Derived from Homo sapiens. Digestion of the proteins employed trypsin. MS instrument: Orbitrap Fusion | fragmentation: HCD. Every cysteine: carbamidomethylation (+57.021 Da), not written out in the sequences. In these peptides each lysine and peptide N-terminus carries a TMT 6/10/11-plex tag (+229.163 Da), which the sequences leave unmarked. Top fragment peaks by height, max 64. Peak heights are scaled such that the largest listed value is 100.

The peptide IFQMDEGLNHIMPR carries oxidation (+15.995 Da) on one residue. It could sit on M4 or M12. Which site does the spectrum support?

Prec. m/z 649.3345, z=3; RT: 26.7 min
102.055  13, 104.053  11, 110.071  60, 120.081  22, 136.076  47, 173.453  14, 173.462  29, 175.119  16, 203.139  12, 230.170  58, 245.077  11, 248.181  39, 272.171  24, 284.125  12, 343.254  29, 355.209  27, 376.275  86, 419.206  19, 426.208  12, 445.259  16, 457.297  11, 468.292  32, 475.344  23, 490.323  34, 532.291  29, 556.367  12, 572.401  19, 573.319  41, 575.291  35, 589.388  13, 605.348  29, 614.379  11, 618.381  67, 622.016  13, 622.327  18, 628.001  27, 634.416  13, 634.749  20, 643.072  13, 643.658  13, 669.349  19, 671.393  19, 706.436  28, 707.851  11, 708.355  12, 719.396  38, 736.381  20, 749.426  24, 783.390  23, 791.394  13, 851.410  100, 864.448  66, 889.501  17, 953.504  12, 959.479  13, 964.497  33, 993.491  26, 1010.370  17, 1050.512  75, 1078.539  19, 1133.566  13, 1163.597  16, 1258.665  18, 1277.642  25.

IFQMDEGLNHIM(+15.99)PR, modified at M12. Judged by y4+ at 532.291, b5+ at 864.448 and b7+ at 1050.512, the fit is to M12 and not to M4.

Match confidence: confident
Fragment annotation: {"b7+": 1050.512, "b3+": 618.381, "b5+": 864.448, "Imm-H": 110.071, "whole tag": 230.170, "y6-CH4SO+": 719.396, "b2+": 490.323, "y4-CH4SO+": 468.292, "y5-CH4SO+": 605.348, "b1+": 343.254, "y4+": 532.291, "parent-CH4SO+++": 628.001, "y3-CH4SO+": 355.209, "b6+": 993.491, "b9+": 1277.642, "y2+": 272.171, "b4+": 749.426, "y6+": 783.390, "Imm-F": 120.081, "y5+": 669.349, "y3+": 419.206, "y8-CH4SO+": 889.501, "b8+": 1163.597, "y1+": 175.119, "parent-NH3+++": 643.658, "y10-CH4SO+": 1133.566, "Imm-E": 102.055, "b10++ iso1": 708.355, "y8+": 953.504, "b10++": 707.851, "Imm-M": 104.053}